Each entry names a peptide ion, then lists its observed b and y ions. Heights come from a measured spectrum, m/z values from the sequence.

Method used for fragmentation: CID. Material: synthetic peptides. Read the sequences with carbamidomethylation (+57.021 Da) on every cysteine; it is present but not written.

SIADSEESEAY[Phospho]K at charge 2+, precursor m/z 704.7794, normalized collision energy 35
201.123	2	b2
272.160	13	b3
387.187	14	b4
390.142	20	y2
403.652	3	y6 2+
461.180	27	y3
468.173	3	y7 2+
474.219	8	b5
511.689	6	y8 2+
569.203	3	y9 2+
590.222	17	y4
603.262	13	b6
604.721	100	y10 2+
661.263	18	y11 2+
677.254	56	y5
732.305	13	b7
806.297	23	y6
819.337	7	b8
935.339	18	y7
948.379	9	b9
1019.416	8	b10
1022.371	54	y8
1137.398	61	y9
1208.435	88	y10
1262.446	17	b11

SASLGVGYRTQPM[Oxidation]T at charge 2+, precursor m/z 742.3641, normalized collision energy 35
246.108	1	b3
267.101	1	y2
359.193	2	b4
364.154	53	y3
416.214	7	b5
456.716	3	y7 2+
492.212	3	y4
515.282	7	b6
534.761	6	y9 2+
560.791	2	b11 2+
563.271	3	y10 2+
572.304	3	b7
593.260	5	y5
609.317	8	b12 2+
619.814	9	y11 2+
663.330	10	y12 2+
682.835	63	b13 2+
735.367	1	b8
749.361	9	y6
891.468	12	b9
912.424	12	y7
969.446	50	y8
992.516	8	b10
1068.514	8	y9
1120.575	100	b11
1125.536	12	y10

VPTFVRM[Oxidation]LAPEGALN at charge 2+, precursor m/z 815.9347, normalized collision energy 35
374.203	1	y4
445.245	2	b4
544.313	2	b5
600.299	61	y6
629.337	2	b11 2+
657.847	6	b12 2+
671.336	14	y7
693.366	38	b13 2+
700.414	13	b6
717.874	4	y13 2+
749.908	22	b14 2+
766.401	3	y14 2+
784.420	9	y8
847.449	2	b7
931.455	1	y9
960.534	18	b8
1031.571	100	b9
1087.556	5	y10
1128.623	1	b10
1186.625	2	y11
1257.666	6	b11
1314.688	1	b12
1385.725	6	b13
1434.741	1	y13